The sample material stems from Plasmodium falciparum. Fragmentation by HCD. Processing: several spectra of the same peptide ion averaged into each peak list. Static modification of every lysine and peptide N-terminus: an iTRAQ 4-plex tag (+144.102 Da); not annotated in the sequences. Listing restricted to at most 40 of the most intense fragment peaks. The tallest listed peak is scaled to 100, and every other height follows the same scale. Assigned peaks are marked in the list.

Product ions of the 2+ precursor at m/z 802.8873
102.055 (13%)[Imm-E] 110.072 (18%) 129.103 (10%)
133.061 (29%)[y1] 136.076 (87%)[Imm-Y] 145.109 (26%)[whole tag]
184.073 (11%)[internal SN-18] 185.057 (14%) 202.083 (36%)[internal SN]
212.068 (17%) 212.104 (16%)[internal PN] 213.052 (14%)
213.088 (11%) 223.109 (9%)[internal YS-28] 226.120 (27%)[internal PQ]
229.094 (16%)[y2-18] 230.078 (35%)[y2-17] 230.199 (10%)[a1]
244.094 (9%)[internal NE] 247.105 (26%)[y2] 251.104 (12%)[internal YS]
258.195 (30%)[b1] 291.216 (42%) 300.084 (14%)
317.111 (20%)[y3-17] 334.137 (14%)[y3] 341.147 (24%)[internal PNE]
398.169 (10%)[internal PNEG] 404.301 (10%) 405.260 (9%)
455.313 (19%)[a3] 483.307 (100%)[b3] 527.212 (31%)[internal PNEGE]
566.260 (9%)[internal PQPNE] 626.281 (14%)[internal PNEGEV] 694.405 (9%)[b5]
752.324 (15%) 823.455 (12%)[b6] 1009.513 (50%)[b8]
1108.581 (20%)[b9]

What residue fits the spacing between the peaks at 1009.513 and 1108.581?
The separation is 99.068, consistent with valine (V) at residue mass 99.068.

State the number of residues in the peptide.
The peptide is 13 residues long.

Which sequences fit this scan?
  LPQPNEGEVYSNN, very high